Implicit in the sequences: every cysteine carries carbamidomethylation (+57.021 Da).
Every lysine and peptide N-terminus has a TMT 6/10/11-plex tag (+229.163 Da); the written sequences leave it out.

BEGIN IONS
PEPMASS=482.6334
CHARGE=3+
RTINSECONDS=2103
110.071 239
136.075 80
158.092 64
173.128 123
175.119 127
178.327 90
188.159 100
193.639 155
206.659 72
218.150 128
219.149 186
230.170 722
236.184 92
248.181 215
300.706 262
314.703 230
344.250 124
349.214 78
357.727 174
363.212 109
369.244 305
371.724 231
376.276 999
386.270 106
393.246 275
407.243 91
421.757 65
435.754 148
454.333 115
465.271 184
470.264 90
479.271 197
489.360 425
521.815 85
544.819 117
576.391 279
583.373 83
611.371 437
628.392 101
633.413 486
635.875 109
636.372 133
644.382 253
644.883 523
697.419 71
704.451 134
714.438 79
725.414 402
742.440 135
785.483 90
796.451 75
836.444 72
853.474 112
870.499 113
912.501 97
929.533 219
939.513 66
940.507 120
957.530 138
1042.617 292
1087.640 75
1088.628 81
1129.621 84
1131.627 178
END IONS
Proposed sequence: RLENAGSLK, probability 0.99
PTMs: only the fixed ones
Theoretical neutral mass: 1444.8768 Da
Precursor mass error: +1.1 ppm
Explained intensity: 56%
Bond coverage: 7 of 8
Organism: Homo sapiens
Stretches of unproven order: L2-E3
Annotated peaks: 376.276 -> y1 | 230.170 -> cleaved tag | 633.413 -> y4 | 611.371 -> b3-NH3 | 489.360 -> y2 | 725.414 -> b4-NH3 | 1042.617 -> y8-H2O | 576.391 -> y3 | 371.724 -> b4 2+ | 314.703 -> b3 2+ | 929.533 -> y7-H2O | 479.271 -> b7 2+ | 193.639 -> b1 2+ | 435.754 -> b6 2+ | 957.530 -> b7 | 742.440 -> b4 | 704.451 -> y5 | 940.507 -> b7-NH3 | 870.499 -> b6 | 853.474 -> b6-NH3 | 363.212 -> b4-NH3 2+ | 386.270 -> b1 | 628.392 -> b3 | 407.243 -> b5 2+ | 470.264 -> b7-H2O 2+ | 796.451 -> b5-NH3 | 939.513 -> b7-H2O

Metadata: The sample was obtained from Homo sapiens. Experimental condition: material: lower extremity artery. Proteolysis was carried out with trypsin. Setup: TripleTOF 5600, HCD.